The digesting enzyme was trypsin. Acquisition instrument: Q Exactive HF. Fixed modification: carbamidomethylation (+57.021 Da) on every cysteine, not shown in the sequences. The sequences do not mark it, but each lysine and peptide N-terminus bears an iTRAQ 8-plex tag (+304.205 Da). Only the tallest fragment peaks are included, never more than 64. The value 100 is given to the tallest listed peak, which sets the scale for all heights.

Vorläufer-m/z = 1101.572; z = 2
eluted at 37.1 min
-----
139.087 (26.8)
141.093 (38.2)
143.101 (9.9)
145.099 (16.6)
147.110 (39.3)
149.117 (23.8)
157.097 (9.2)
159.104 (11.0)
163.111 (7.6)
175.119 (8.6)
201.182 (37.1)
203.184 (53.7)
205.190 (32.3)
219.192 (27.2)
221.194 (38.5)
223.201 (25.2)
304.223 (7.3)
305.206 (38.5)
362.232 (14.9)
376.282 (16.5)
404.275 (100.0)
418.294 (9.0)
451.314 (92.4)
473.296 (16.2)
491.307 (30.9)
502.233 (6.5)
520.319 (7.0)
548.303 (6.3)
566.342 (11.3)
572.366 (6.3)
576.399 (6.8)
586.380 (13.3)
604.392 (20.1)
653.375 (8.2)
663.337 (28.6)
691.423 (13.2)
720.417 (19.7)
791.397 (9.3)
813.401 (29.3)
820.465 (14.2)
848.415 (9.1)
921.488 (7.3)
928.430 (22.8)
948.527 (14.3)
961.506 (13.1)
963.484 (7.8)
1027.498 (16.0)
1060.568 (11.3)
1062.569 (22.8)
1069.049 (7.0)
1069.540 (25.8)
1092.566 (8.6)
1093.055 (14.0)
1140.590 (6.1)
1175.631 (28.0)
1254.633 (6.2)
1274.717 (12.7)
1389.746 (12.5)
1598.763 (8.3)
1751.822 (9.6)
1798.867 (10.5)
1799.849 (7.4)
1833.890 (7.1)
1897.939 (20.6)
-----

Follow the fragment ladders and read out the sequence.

A precursor at m/z 1101.572 with charge 2+ means a neutral mass of 2201.129 Da.

y series read C-terminus first; origin at water plus a proton (19.018):
y1 451.314: +432.296 = K(+304.21)
y2 566.342: +115.028 = D
y3 653.375: +87.033 = S
y4 813.401: +160.026 = C(+57.02)
y5 928.430: +115.029 = D
y6 1027.498: +99.068 = V
y7 1140.590: +113.092 = L/I
y8 1254.633: +114.043 = N
y ion 1598.763: +344.130 = residues not identified by this step
y ion 1798.867: +200.104 = a gap (could be L/I + S, or T + V, in either order)
Mass difference, last y ion to MH+: 403.27 = V with the terminal +304.21

Reading from the N-terminal end, the b series starts at a proton (1.007):
b1 404.275: +403.268 = V with the terminal +304.21
b2 491.307: +87.032 = S
b3 604.392: +113.085 = L/I
b4 691.423: +87.031 = S
b5 820.465: +129.042 = E
b6 948.527: +128.062 = Q
b7 1062.569: +114.042 = N
b9 1274.717: +212.148 = a gap (could be L/I + V, in either order)
b10 1389.746: +115.029 = D
b ion 1751.822: +362.076 = residues not identified by this step
Subtracting water and the last b ion from MH+: 432.30 = K(+304.21)

The matched peptide reads VSLSEQNLVDCSDK and has a calculated mass of 2201.146 Da. The ladders do not distinguish L from I.

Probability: 99%
Peak labels:
376.282: a1
404.275: b1
451.314: y1
473.296: b2-H2O
491.307: b2
566.342: y2
576.399: a3
586.380: b3-H2O
604.392: b3
653.375: y3
691.423: b4
813.401: y4
820.465: b5
928.430: y5
948.527: b6
1027.498: y6
1062.569: b7
1092.566: p-H2O++
1093.055: p-NH3++
1140.590: y7
1254.633: y8
1274.717: b9
1389.746: b10
1598.763: y11
1751.822: b13
1798.867: y13